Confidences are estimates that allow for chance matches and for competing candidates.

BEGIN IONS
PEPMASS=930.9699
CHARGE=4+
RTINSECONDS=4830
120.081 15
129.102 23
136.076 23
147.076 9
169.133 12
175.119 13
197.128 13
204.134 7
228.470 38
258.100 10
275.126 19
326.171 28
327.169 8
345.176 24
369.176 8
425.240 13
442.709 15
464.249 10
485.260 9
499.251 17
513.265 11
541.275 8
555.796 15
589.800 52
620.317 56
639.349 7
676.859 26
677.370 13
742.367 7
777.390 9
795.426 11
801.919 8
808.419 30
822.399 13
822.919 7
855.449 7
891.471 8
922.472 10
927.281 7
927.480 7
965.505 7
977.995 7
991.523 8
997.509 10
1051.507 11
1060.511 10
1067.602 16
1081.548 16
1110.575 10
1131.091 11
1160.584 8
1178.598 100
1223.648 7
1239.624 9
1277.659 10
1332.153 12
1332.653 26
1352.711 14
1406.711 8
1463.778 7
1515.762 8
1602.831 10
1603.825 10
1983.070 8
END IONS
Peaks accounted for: 204.134 -> y2+, 639.349 -> y6+, 742.367 -> y7+, 855.449 -> y8+, 1081.548 -> y10+, 541.275 -> y10++, 1178.598 -> y11+, 589.800 -> y11++, 1277.659 -> y12+, 1406.711 -> y13+, 1602.831 -> y15+, 801.919 -> y15++, 275.126 -> b2+, 485.260 -> b4+, 369.176 -> b6++, 442.709 -> b7++, 997.509 -> b8+, 499.251 -> b8++, 1110.575 -> b9+, 555.796 -> b9++, 1239.624 -> b10+, 620.317 -> b10++, 1352.711 -> b11+, 676.859 -> b11++, 1515.762 -> b12+, 129.102 -> y1-H2O+, 1160.584 -> y11-H2O+, 1051.507 -> b18-NH3++, 169.133 -> internal PV-CO, 197.128 -> internal PV, 326.171 -> internal EPV, 425.240 -> internal PVEV, 120.081 -> immonium F, 136.076 -> immonium Y, 1603.825 -> y15+ isotope
Putative peptide: HHPLHDFILELYQTGSTEPVEVPPELCHGIQGK, firm, 99%
PTMs: none
Molecular formula: C168H254N44O50S
Precursor error: +2.7 ppm
Bond coverage: 18 of 32
Taxon: Homo sapiens
Observed mass: 3719.850 Da
Stretches of unproven order: P3-L4, H5-D6, Q13-E18, P19-V20, P24-E25, H28-Q31, G32-K33

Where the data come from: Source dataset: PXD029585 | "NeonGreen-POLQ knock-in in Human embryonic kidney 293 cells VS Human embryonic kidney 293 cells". This one is from Homo sapiens. Recorded for this sample: strain: HEK-293T; material: nuclear extract; extract: mNeonGreen-Trap immunoprecipitation. Cleaved with trypsin. Which instrument and fragmentation? Orbitrap Exploris 480 and HCD.